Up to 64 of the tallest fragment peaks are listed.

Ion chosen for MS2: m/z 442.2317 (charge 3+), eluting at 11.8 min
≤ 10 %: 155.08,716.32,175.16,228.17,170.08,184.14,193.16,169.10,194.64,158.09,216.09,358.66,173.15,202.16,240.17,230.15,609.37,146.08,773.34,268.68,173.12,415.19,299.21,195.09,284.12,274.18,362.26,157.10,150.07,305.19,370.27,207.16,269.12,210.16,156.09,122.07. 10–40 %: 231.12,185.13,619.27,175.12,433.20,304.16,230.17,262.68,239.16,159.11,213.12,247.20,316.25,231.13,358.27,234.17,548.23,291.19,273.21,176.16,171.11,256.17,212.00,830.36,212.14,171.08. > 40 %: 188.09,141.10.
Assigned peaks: 175.12 = y1+; 304.16 = y2+; 433.20 = y3+; 548.23 = y4+; 619.27 = y5+; 716.32 = y6+; 358.66 = y6++; 773.34 = y7+; 830.36 = y8+; 358.27 = b1+; 609.37 = b4+; 305.19 = b4++; 158.09 = y1-NH3+; 415.19 = y3-H2O+; 239.16 = b2-H2O++; 284.12 = PAD internal; 230.17 = cleaved tag
Top candidate: [TMT6plex]-KHGGPADEER [very likely] / K[TMT6plex]HGGPADEER [long shot]
PTMs: a TMT 6/10/11-plex tag on the N-terminus
Mass error: -0.1 ppm
Share of listed intensity explained: 28%
Protein match: Superoxide dismutase [Cu-Zn] (Sod1, P08228)
Residues: 71-80
Protein's organism: Mus musculus
Stretches of unproven order: none

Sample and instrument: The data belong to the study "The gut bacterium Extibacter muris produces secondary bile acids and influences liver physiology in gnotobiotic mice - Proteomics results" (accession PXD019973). Material from Mus musculus was analysed. Experimental condition: material: liver. The peptides result from digestion with trypsin. Data were collected on Q Exactive HF.